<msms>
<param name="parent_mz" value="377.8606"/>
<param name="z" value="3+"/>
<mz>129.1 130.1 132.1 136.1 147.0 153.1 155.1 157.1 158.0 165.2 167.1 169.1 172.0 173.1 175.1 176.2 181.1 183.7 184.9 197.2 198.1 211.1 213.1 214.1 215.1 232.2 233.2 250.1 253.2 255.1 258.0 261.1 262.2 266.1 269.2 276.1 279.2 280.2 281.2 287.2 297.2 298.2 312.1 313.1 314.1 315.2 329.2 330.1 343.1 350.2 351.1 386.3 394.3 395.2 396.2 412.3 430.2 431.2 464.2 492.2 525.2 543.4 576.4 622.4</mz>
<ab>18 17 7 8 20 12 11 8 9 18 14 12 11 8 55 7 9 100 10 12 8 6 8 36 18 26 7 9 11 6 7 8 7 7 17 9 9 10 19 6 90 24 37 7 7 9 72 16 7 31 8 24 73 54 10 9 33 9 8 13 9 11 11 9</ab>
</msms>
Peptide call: RGT(ph)PPLTPGR (prob. 0.50); RGTPPLT(ph)PGR (prob. 0.45)
Protein match: Potassium/sodium hyperpolarization-activated cyclic nucleotide-gated channel 4 (Hcn4, O70507)
Protein positions: 1069-1078
Species: Mus musculus
Measured neutral mass: 1130.560 Da
Fragment assignments for the leading candidate:
| m/z | ion |
|---|---|
| 175.1 | y1 |
| 232.2 | y2 |
| 329.2 | y3 |
| 430.2 | y4 |
| 214.1 | b2 |
| 492.2 | b4 |
| 157.1 | y1-H2O |
| 297.2 | b3-H3PO4 |
| 394.3 | b4-H3PO4 |
| 129.1 | a1 |
| 464.2 | a4 |
| 431.2 | y4 M+1 |

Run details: Taxon: Mus musculus. Instrument of acquisition: Orbitrap Fusion Lumos. Fragment masses are of low resolution, good to about 0.5 m/z.